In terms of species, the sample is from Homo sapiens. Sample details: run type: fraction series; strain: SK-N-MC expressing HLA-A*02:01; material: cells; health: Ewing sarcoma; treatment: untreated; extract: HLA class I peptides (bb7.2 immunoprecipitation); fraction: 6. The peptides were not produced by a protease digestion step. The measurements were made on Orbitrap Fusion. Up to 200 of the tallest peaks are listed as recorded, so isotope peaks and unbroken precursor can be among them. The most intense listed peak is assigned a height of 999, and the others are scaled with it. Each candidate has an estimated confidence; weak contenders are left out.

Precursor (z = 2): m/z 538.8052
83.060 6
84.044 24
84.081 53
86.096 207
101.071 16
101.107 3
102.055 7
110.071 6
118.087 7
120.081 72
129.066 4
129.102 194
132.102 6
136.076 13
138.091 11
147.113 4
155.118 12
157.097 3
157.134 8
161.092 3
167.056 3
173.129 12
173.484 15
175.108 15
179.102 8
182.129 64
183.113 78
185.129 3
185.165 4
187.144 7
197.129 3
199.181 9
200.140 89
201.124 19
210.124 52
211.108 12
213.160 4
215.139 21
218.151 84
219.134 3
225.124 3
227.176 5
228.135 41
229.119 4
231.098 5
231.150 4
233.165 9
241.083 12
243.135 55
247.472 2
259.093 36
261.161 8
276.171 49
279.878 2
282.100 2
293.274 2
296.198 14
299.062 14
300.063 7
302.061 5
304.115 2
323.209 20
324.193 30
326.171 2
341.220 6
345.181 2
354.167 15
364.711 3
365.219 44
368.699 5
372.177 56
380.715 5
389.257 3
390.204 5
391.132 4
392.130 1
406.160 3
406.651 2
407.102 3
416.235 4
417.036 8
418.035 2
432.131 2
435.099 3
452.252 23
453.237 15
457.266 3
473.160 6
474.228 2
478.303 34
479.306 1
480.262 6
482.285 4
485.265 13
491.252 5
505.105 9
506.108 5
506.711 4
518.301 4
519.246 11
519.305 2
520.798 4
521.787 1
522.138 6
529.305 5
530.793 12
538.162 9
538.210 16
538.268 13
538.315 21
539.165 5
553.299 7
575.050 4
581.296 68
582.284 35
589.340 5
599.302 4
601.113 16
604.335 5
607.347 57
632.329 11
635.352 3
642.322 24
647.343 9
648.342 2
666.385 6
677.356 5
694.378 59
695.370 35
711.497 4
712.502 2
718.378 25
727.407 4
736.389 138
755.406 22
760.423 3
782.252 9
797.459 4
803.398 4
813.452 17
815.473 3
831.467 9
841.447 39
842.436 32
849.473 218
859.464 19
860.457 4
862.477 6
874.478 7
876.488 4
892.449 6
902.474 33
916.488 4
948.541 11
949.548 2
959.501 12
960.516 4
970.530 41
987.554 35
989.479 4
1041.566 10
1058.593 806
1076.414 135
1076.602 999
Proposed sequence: QVIEELFKA
Reliability: confident, 99%
Mods: none
Calculated mass: 1075.5914 Da
Protein: Asparaginyl-tRNA synthetase (NARS2, Q96I59)
Taxon: Homo sapiens
Interpreted peaks:
mz,ion
84.044,Imm-E-H2O
84.081,Imm-K-NH3
86.096,Imm-L/I
101.071,a1+
101.107,Imm-K
102.055,Imm-E
120.081,Imm-F
200.140,a2+
201.124,y2-NH3+
210.124,b2-H2O+
211.108,b2-NH3+
218.151,y2+
228.135,b2+
323.209,b3-H2O+
324.193,b3-NH3+
341.220,b3+
354.167,internal IEE-H2O
365.219,y3+
368.699,y6++
372.177,internal IEE
389.257,internal LFK
390.204,internal ELF
416.235,y7-H2O++
452.252,b4-H2O+
453.237,b4-NH3+
478.303,y4+
479.306,y4+ isotope
485.265,internal IEEL
518.301,internal ELFK
519.246,internal EELF
519.305,internal ELFK isotope
581.296,b5-H2O+
582.284,b5-NH3+
589.340,y5-H2O+
599.302,b5+
607.347,y5+
694.378,b6-H2O+
718.378,y6-H2O+
736.389,y6+
831.467,y7-H2O+
841.447,b7-H2O+
842.436,b7-NH3+
849.473,y7+
859.464,b7+
948.541,y8+
949.548,y8+ isotope
970.530,b8-NH3+
987.554,b8+
1076.602,parent+